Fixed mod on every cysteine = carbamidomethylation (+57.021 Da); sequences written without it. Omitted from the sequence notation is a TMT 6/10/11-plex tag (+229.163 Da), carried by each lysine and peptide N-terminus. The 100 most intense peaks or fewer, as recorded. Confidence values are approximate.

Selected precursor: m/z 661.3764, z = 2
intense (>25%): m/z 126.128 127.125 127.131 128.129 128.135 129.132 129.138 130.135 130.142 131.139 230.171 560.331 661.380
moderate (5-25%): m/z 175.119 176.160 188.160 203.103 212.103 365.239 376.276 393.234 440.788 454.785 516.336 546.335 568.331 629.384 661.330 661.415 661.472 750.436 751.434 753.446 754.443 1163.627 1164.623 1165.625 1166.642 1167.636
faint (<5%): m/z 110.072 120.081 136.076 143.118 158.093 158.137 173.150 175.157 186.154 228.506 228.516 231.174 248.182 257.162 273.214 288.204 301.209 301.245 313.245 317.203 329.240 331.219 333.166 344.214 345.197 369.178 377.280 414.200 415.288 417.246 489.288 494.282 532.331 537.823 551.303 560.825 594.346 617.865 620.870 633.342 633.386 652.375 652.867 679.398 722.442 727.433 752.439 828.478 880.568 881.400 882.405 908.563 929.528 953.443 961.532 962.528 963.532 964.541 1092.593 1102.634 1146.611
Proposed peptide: YTGKPNPS
P(correct): 0.95
Theoretical neutral mass: 1320.7443 Da | Share of listed intensity explained: 72% | Bonds covered: 5 of 7 | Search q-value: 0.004 | Protein: Isocitrate dehydrogenase [NAD] subunit 2, mitochondrial (IDH2, P28241) | Residues: 26-33 | Residues whose order the peaks leave open: P5-N6, P7-S8
Fragment assignments: 126.128 reporter, 127.125 reporter, 127.131 reporter, 128.129 reporter, 128.135 reporter, 129.132 reporter, 129.138 reporter, 130.135 reporter, 130.142 reporter, 131.139 reporter, 136.076 immonium Y, 203.103 y(2), 230.171 tag ion, 231.174 tag ion M+1, 365.239 a(1), 393.234 b(1), 414.200 y(4), 454.785 b(4)++, 494.282 b(2), 516.336 int(TGK), 551.303 b(3), 560.331 b(6)++, 652.375 precursor-H2O++, 652.867 precursor-NH3++, 661.380 precursor++, 753.446 y(5)-H2O, 754.443 y(5)-H2O M+1, 828.478 y(6), 880.568 a(4), 908.563 b(4), 929.528 y(7), 1102.634 b(6)-NH3

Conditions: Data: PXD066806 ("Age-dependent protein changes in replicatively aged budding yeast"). The sample analysed here came from Saccharomyces cerevisiae. Recorded for this sample: strain: BY4743 (diploid); material: isolated nuclei. Peptides were generated by digestion with trypsin. MS instrument: Q Exactive.